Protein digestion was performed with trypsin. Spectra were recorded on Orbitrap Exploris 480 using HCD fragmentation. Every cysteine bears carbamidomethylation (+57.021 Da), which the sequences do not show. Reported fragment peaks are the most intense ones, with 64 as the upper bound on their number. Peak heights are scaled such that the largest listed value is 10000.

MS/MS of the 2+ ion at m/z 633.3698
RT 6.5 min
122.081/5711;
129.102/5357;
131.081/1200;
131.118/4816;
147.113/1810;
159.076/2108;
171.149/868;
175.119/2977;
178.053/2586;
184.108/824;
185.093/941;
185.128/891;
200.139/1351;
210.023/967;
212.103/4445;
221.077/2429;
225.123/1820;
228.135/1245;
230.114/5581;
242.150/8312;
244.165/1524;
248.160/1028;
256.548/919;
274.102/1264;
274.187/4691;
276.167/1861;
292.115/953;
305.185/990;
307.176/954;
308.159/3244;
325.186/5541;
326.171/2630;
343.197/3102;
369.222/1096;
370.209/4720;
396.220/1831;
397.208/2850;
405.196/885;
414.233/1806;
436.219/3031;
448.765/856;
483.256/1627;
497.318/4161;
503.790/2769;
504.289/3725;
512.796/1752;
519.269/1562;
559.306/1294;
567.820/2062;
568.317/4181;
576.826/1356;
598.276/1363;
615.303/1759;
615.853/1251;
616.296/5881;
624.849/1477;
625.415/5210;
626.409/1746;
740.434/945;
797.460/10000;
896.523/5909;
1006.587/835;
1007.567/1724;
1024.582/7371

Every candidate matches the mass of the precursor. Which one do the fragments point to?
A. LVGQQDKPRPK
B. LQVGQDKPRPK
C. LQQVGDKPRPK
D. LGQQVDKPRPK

LQQVGDKPRPK, candidate C. Matching the b and y ions to the spectrum gives 6 for A, 9 for B, 13 for C and 6 for D.

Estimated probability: 99%
Labelled peaks:
797.460  y7+
242.150  b2+
1024.582  y9+
896.523  y8+
129.102  y1-H2O+
625.415  y5+
370.209  b3+
568.317  y10-NH3++
497.318  y4+
504.289  y9-NH3++
503.790  y9-H2O++
567.820  y10-H2O++
225.123  b2-NH3+
147.113  y1+
512.796  y9++
1007.567  y9-NH3+
244.165  y2+
624.849  precursor-NH3++
576.826  y10++
200.139  internal QV-CO
228.135  internal QV
740.434  y6+
448.765  y8++
1006.587  y9-H2O+